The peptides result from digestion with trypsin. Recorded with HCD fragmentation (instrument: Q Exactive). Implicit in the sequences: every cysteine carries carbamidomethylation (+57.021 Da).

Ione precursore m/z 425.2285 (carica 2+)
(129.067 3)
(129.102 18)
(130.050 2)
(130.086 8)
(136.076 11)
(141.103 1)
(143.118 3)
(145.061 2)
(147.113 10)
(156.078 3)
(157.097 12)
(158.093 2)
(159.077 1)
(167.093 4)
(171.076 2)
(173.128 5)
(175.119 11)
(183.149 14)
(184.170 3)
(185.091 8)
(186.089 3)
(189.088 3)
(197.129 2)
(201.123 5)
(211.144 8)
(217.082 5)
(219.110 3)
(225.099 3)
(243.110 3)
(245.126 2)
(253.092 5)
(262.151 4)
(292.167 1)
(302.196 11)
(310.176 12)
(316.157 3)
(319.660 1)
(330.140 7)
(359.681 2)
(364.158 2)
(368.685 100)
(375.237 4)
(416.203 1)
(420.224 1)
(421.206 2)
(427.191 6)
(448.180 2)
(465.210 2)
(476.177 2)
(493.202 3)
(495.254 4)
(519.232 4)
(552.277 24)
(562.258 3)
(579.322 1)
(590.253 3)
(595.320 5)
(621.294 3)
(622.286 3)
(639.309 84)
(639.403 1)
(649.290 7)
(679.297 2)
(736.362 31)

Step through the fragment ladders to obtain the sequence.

The precursor is at m/z 425.2285, its charge is 2+, and its neutral mass is 848.442 Da.

y series, read from the C-terminus, beginning at water plus a proton (19.018):
y1 147.113: +128.095 = K
y2 310.176: +163.063 = Y
y4 495.254: +185.078 = possibly A + N, or G + Q (order not shown)
y5 552.277: +57.023 = G
y6 639.309: +87.032 = S
y7 736.362: +97.053 = P
Last y -> MH+ (whole peptide): 113.09 = L/I

Combined: LPSG[gap 185.078]YK. These steps give only the mass of each gap. Mass does not tell L from I, so L stands for either.

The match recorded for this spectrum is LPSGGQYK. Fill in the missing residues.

- GQ: calculated 185.080, observed 185.078
Calculated mass 848.439 Da; observed 848.442 Da.

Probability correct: 99%
Peaks accounted for: y1-H2O at 129.102, y1-NH3 at 130.086, Y immonium at 136.076, int(SG) at 145.061, y1 at 147.113, int(PS-CO) at 157.097, int(GQ-CO) at 158.093, a2 at 183.149, int(PS) at 185.091, int(GQ) at 186.089, b2 at 211.144, int(GGQ) at 243.110, y2-H2O at 292.167, y2 at 310.176, int(SGGQ) at 330.140, y7-H2O++ at 359.681, y7++ at 368.685, y3-H2O at 420.224, y3-NH3 at 421.206, int(PSGGQ) at 427.191, y4 at 495.254, y5 at 552.277, int(PSGGQY) at 590.253, y6-H2O at 621.294, y6-NH3 at 622.286, y6 at 639.309, y7 at 736.362